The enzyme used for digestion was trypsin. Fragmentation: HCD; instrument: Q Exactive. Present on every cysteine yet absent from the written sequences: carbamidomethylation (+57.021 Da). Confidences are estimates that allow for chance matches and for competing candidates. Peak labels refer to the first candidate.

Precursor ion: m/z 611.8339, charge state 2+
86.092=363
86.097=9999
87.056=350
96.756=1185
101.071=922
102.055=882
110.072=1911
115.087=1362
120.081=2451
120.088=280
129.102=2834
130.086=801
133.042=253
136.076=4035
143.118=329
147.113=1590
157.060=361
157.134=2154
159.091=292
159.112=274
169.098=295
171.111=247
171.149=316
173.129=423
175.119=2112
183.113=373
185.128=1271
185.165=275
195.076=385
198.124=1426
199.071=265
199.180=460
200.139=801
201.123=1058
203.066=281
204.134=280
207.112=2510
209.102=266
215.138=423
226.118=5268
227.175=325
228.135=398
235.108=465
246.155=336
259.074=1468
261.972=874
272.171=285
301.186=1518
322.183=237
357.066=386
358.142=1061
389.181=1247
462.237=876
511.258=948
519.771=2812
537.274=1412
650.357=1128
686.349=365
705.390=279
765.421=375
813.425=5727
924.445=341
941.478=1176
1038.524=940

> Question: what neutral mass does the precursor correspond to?
1221.653 Da [(m/z − 1.00728) × 2].

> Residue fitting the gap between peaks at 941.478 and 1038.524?
The spacing comes out at 97.046. That corresponds to proline (P), residue mass 97.053.

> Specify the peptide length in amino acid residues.
Length: 10 residues.

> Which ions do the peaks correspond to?
* 175.119 = y1
* 537.274 = y4
* 650.357 = y5
* 813.425 = y6
* 941.478 = y7
* 1038.524 = y8
* 519.771 = y8^2
* 185.128 = b2
* 924.445 = y7-17
* 462.237 = y7-18^2
* 511.258 = y8-17^2
* 157.134 = a2
* 169.098 = internal AP
* 198.124 = internal PQ-28
* 226.118 = internal PQ
* 389.181 = internal PQY
* 86.097 = L/I immonium
* 87.056 = N immonium
* 101.071 = Q immonium
* 120.081 = F immonium
* 136.076 = Y immonium

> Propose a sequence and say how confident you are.
IAPQYIFNTR [99%]